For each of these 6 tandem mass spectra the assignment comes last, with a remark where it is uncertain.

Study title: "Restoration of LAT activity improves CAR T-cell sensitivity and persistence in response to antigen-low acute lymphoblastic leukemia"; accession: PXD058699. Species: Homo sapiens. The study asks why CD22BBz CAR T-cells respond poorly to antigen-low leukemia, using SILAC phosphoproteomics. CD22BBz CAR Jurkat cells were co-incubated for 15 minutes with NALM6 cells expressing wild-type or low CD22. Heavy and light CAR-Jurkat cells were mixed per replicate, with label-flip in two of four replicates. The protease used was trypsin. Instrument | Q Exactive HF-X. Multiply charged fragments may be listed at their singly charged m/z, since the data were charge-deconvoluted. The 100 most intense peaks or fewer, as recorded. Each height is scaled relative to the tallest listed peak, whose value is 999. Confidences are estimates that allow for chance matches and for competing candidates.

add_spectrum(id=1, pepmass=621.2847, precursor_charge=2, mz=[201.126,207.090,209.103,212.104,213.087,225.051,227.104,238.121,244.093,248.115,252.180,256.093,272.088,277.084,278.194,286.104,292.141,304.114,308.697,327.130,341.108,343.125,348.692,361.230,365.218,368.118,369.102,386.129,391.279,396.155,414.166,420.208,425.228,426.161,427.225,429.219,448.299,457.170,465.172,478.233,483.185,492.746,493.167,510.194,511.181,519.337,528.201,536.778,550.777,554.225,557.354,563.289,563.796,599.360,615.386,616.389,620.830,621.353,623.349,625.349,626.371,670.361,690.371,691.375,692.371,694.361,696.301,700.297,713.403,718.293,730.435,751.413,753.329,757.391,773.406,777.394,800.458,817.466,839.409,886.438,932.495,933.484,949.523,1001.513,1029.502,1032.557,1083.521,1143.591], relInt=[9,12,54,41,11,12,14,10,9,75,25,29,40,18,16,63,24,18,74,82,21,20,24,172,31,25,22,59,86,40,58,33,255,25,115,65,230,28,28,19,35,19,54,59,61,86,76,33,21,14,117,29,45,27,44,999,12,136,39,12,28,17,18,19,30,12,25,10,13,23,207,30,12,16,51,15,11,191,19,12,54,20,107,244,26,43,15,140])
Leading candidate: AAS(+79.97)DSNPAGPLR(+6.02) (secure)
Labelled peaks: y3 = 391.279 | y4 = 448.299 | y5 = 519.337 | y6 = 616.389 | y6^2 = 308.697 | y7 = 730.435 | y8 = 817.466 | y9 = 932.495 | y6-NH3 = 599.360 | y7-NH3 = 713.403 | y10-H3PO4 = 1001.513 | y11-H3PO4^2 = 536.778 | b3-H3PO4 = 212.104 | b4-H3PO4 = 327.130 | b5-H3PO4 = 414.166 | b6-H3PO4 = 528.201 | b8-H3PO4 = 696.301 | b9-H3PO4 = 753.329

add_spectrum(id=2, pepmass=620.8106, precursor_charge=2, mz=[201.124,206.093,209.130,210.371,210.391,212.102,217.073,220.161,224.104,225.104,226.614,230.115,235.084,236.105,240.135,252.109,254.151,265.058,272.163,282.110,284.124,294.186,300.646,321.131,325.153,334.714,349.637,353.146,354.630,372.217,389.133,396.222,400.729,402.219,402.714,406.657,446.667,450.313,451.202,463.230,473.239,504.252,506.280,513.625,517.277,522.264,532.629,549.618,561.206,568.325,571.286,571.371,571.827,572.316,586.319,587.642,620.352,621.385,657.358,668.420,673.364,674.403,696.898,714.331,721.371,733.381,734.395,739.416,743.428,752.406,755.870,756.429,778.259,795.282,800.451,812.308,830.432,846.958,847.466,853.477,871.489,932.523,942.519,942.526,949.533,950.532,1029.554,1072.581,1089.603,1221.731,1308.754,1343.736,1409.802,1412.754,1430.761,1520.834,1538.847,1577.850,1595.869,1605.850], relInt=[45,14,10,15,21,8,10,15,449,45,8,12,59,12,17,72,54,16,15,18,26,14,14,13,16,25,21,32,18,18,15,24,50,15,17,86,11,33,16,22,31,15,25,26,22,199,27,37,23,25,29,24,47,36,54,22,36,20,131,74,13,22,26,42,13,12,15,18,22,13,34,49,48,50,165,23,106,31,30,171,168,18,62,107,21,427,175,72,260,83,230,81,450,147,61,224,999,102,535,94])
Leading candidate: LSAAGS(+79.97)SHGLVR(+6.02) (probable)
Labelled peaks: y4 = 450.313 | y6 = 674.403 | b2 = 201.124 | b3 = 272.163 | y7-H3PO4 = 743.428 | y7-H3PO4^2 = 372.217 | y8-H3PO4 = 800.451 | y8-H3PO4^2 = 400.729 | y9-H3PO4 = 871.489 | y10-H3PO4 = 942.519 | y11-H3PO4 = 1029.554 | b3-H2O = 254.151 | precursor-H3PO4^2 = 571.827

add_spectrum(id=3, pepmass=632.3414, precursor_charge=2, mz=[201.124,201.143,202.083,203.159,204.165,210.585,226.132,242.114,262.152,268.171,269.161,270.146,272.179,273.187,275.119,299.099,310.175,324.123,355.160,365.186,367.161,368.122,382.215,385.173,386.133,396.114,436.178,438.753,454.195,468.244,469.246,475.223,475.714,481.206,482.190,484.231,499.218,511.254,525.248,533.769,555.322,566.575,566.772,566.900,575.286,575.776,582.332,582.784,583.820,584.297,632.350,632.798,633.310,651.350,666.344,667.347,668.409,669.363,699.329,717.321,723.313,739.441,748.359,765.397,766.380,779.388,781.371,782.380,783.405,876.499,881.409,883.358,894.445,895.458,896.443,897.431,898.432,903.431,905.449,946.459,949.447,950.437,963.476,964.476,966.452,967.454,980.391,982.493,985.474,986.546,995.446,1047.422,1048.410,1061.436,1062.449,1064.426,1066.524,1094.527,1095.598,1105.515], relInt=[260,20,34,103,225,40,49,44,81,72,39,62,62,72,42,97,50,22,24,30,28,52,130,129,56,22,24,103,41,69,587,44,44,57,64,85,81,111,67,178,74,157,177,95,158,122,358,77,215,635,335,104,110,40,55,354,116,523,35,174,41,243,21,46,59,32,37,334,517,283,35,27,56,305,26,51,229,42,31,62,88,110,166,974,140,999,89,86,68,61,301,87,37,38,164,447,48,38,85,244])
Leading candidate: TSAQHALTSVSR(+6.02) (uncertain)
Labelled peaks: y2 = 268.171 | y5 = 555.322 | y6 = 668.409 | y7 = 739.441 | y8 = 876.499 | y8^2 = 438.753 | b5 = 525.248 | y9-H2O = 986.546 | b3-H2O = 242.114 | b11-NH3 = 1066.524 | b11-NH3^2 = 533.769

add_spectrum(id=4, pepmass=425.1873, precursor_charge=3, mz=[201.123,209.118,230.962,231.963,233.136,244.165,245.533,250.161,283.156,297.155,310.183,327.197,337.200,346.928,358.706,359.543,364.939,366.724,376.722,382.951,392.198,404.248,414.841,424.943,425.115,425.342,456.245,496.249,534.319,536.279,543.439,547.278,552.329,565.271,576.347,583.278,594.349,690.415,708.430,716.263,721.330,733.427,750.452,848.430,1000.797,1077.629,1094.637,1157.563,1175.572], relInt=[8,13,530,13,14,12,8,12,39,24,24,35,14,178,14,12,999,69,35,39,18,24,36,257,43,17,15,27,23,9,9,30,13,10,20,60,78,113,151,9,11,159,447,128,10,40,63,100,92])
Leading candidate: SR(+6.02)HS(+79.97)HSGEER(+6.02) (probable)
Labelled peaks: y2 = 310.183 | y4 = 496.249 | y5 = 583.278 | b2 = 250.161 | y5-H2O = 565.271 | b2-NH3 = 233.136 | b4-H3PO4 = 456.245 | b5-H3PO4^2 = 297.155

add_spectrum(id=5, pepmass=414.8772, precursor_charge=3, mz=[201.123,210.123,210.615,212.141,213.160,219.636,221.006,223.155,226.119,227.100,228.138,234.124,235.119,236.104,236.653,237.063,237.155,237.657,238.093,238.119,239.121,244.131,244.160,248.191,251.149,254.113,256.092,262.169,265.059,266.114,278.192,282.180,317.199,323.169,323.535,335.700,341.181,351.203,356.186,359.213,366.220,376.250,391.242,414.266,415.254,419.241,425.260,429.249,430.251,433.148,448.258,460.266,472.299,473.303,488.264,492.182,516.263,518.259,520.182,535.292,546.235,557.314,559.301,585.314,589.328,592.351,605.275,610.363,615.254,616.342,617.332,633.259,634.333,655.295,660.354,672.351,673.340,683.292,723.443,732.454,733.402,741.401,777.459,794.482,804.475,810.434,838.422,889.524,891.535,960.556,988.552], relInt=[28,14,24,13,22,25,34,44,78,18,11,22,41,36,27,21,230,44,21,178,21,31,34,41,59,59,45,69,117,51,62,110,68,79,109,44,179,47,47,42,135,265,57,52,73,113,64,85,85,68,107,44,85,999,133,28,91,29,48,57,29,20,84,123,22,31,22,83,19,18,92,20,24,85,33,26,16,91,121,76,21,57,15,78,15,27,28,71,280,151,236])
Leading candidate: S(+79.97)PSPALHPPQK(+4.03) (uncertain); alternatively SPS(+79.97)PALHPPQK(+4.03) (outside chance)
Labelled peaks for the leading candidate: y3 = 376.250 | y4 = 473.303 | y4^2 = 237.155 | y5 = 610.363 | y6 = 723.443 | y7 = 794.482 | y8 = 891.535 | y10^3 = 359.213 | b2 = 265.059 | b5 = 520.182 | b6 = 633.259 | y2-NH3 = 262.169 | y7-NH3 = 777.459 | y9-H2O = 960.556 | b3-H3PO4 = 254.113 | b6-H3PO4 = 535.292 | b6-H2O = 615.254 | b7-H3PO4 = 672.351 | a2 = 237.063 | internal-PAL = 282.180 | internal-PPQ = 323.169 | internal-PALH = 419.241 | y4^2 isotope = 237.657

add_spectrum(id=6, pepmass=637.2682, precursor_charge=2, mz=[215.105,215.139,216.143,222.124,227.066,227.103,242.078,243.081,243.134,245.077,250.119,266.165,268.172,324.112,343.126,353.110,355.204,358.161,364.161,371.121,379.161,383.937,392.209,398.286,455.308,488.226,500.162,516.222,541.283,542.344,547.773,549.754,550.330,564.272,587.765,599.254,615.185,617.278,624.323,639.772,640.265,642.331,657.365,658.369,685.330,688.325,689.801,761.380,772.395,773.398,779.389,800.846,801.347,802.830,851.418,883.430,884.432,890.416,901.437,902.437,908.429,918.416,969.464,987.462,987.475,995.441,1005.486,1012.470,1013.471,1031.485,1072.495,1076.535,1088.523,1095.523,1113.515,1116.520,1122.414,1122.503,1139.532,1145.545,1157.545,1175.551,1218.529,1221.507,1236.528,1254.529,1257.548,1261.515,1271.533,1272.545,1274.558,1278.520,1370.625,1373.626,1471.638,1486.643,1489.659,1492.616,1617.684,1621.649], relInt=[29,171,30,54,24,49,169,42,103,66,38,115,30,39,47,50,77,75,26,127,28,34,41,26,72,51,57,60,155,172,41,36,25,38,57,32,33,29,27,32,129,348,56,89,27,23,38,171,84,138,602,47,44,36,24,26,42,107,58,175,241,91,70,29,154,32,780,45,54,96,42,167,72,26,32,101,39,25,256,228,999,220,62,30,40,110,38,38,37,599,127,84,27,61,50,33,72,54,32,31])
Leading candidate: ST(+79.97)PEHTWSSR(+6.02) (favoured); alternatively S(+79.97)TPEHTWSSR(+6.02) (outside chance)
Labelled peaks for the leading candidate: y2 = 268.172 | y3 = 355.204 | y4 = 541.283 | y5 = 642.331 | y6 = 779.389 | y7 = 908.429 | y8 = 1005.486 | y5-H2O = 624.323 | y6-H2O = 761.380 | y7-H2O = 890.416 | y8-H2O = 987.475 | y9-H3PO4 = 1088.523 | internal-PEH = 364.161